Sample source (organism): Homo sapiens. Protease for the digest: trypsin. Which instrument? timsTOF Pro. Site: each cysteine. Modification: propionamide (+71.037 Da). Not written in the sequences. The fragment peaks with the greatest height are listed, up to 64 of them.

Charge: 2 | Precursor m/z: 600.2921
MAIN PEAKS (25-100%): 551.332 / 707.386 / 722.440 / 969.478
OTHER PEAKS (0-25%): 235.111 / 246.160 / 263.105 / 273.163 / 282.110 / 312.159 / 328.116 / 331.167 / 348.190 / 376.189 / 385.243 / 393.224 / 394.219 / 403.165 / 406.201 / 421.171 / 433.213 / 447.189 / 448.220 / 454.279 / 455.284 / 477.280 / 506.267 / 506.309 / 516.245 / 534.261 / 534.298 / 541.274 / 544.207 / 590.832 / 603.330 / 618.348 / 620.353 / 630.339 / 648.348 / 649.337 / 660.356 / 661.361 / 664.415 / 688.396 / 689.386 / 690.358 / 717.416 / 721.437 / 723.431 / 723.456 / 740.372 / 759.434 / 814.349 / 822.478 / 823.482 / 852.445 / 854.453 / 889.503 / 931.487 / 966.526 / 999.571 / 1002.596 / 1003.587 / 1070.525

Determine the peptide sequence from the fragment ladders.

Precursor (2+) at m/z 600.2921: neutral mass 1198.570 Da.

y ions, from the C-terminus, starting at water plus a proton (19.018):
y2 246.160: +227.142 = maybe A + R, or L/I + N, or Q + V; order not shown
y3 393.224: +147.064 = F
y4 506.309: +113.085 = L/I
y5 620.353: +114.044 = N
y6 707.386: +87.033 = S
y7 854.453: +147.067 = F
y8 969.478: +115.025 = D
y9 1070.525: +101.047 = T
Last y -> MH+ (whole peptide): 129.05 = E

Sequence with mass gaps: ETDFSNLF<gap 227.142>. Each L may be isoleucine.

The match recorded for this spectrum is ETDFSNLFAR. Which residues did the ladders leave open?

The gap of 227.142 is AR, calculated 227.138.
Total: 1198.562 Da calculated, 1198.570 Da from the precursor.

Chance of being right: 0.99
What each peak is: {"707.386": "y6", "969.478": "y8", "620.353": "y5", "506.309": "y4", "854.453": "y7", "393.224": "y3", "603.330": "y5-NH3", "690.358": "y6-NH3", "328.116": "b3-H2O", "246.160": "y2", "1070.525": "y9"}